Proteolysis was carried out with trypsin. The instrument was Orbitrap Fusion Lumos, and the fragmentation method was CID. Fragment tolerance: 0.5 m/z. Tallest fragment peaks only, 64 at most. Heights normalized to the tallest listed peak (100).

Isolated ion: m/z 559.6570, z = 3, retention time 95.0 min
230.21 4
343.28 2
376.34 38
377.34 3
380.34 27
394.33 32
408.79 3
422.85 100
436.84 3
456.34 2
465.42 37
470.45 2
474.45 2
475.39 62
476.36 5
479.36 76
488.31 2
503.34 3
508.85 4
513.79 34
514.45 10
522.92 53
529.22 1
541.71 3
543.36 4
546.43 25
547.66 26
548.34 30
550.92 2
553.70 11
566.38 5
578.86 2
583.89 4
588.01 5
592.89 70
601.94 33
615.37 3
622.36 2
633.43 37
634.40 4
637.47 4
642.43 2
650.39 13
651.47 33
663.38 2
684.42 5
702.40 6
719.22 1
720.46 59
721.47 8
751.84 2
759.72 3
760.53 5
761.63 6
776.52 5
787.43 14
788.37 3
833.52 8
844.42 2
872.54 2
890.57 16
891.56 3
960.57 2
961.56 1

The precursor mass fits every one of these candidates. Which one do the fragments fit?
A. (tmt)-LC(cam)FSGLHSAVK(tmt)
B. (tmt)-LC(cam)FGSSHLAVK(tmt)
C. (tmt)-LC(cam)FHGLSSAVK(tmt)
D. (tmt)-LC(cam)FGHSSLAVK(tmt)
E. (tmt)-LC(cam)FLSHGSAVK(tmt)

Candidate C.

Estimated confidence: almost certain, 99%
Fragment annotation:
b1 343.28
y1 376.34
y1 isotope 377.34
b4++ 394.33
b5++ 422.85
y2 475.39
y2 isotope 476.36
b6++ 479.36
b2 503.34
y8++ 514.45
b7++ 522.92
y3 546.43
parent-H2O+++ 553.70
b8++ 566.38
y9++ 588.01
b9-H2O++ 592.89
b9++ 601.94
a3 622.36
y4 633.43
y4 isotope 634.40
b3 650.39
b10++ 651.47
y5 720.46
y5 isotope 721.47
b4 787.43
b4 isotope 788.37
y6 833.52
b5 844.42
y7 890.57
y7 isotope 891.56